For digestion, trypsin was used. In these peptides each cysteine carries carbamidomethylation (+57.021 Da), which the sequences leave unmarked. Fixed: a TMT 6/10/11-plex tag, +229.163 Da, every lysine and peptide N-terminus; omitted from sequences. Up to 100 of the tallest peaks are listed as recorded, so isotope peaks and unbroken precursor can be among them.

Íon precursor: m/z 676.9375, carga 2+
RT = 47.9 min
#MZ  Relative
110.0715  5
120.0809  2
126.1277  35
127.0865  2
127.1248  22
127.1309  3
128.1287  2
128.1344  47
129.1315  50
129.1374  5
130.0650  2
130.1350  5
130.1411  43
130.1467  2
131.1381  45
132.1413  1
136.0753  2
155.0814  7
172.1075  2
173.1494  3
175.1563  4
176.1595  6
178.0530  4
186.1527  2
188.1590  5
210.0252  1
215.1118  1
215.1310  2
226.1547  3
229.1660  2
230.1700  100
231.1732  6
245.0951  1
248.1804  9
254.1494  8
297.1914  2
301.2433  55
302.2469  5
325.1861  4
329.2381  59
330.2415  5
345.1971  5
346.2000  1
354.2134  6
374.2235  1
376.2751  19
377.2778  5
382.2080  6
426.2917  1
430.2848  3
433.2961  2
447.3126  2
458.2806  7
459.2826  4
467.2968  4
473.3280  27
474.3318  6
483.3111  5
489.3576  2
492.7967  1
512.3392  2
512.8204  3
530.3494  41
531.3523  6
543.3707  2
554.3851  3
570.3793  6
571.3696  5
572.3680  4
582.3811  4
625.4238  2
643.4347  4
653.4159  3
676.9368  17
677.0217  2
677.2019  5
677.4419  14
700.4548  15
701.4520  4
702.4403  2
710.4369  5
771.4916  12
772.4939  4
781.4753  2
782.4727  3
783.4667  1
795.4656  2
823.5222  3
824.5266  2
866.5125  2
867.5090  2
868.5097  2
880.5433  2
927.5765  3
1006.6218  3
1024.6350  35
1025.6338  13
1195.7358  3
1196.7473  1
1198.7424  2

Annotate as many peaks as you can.
376.2751 = y1+ +K; 473.3280 = y2+ +P; 530.3494 = y3+ +G; 643.4347 = y4+ +I; 700.4548 = y5+ +G; 771.4916 = y6+ +A; 927.5765 = y8+ +GV; 1024.6350 = y9+ +P; 512.8204 = y9++; 329.2381 = b1+ +V; 426.2917 = b2+ +P; 483.3111 = b3+ +G; 582.3811 = b4+ +V; 653.4159 = b5+ +A; 710.4369 = b6+ +G; 823.5222 = b7+ +I; 880.5433 = b8+ +G; 512.3392 = y3-H2O+; 625.4238 = y4-H2O+; 301.2433 = a1+; 554.3851 = a4+; 676.9368 = prec++; 127.0865 = int(PG-CO); 155.0814 = int(PG); 254.1494 = int(PGV); 325.1861 = int(PGVA); 382.2080 = int(PGVAG); 230.1700 = whole tag; 126.1277 = tag reporter; 127.1248 = tag reporter; 127.1309 = tag reporter; 128.1287 = tag reporter; 128.1344 = tag reporter; 129.1315 = tag reporter; 129.1374 = tag reporter; 130.1350 = tag reporter; 130.1411 = tag reporter; 130.1467 = tag reporter; 131.1381 = tag reporter; 132.1413 = tag reporter 13C; 231.1732 = whole tag 13C; 302.2469 = a1+ 13C; 330.2415 = b1+ 13C; 377.2778 = y1+ 13C; 474.3318 = y2+ 13C; 531.3523 = y3+ 13C; 677.4419 = prec++ 13C; 701.4520 = y5+ 13C; 772.4939 = y6+ 13C; 824.5266 = b7+ 13C; 1025.6338 = y9+ 13C

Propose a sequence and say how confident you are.
VPGVAGIGPK
How sure: very high

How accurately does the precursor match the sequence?
The expected m/z is 676.9369, making the error +0.8 ppm.

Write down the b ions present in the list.
b1, b2, b3, b4, b5, b6, b7 and b8.

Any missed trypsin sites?
None were missed.

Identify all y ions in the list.
y1, y2, y3, y4, y5, y6, y8 and y9.